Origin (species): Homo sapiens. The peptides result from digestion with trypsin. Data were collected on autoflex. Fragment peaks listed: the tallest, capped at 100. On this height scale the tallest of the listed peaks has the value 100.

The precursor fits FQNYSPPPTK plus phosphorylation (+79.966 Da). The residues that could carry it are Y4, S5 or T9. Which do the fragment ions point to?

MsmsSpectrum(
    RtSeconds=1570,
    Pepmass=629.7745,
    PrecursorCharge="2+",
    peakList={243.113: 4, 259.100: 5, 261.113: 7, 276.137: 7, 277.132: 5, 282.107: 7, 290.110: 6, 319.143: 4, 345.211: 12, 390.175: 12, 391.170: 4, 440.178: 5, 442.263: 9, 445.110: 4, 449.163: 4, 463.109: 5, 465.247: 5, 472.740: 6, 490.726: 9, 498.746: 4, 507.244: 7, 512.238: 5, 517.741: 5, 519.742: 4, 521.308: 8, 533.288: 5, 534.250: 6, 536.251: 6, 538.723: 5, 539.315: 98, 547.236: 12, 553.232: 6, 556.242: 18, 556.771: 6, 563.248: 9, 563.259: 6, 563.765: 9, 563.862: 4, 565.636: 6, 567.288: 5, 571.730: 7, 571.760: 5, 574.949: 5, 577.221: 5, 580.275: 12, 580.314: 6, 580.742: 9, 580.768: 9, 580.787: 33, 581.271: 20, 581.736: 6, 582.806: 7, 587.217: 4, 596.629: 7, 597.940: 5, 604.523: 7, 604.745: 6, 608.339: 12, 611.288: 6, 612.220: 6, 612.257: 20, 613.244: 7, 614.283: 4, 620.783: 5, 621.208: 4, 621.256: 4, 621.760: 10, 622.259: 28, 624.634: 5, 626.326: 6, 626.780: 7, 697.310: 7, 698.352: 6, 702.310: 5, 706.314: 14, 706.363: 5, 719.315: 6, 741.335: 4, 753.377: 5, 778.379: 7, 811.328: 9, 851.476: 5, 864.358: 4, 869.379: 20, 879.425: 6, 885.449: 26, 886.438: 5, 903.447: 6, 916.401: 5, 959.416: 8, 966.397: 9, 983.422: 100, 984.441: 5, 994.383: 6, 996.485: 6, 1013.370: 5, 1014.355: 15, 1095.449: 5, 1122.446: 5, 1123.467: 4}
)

Ion evidence (b4+ at 553.232 and y6+ at 706.314) fits S5, not Y4. Putting the modification on S5 matches y3+ at 345.211, y4+ at 442.263 and y5+ at 539.315; putting it on T9 does not. The peptide is FQNYS[Phospho]PPPTK, with the modification on S5.

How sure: confident, 99%
Peak identities:
ion	m/z
b2+	276.137
y3+	345.211
b3+	390.175
y4+	442.263
internal NYS[Phospho]	445.110
y5-H2O+	521.308
y5+	539.315
y9-H2O++	547.236
b4+	553.232
y9++	556.242
p-H3PO4++	580.787
y6-H3PO4+	608.339
p-NH3++	621.256
b5-H3PO4+	622.259
y6+	706.314
b6-H3PO4+	719.315
y7+	869.379
y8-H3PO4+	885.449
y8-NH3+	966.397
y8+	983.422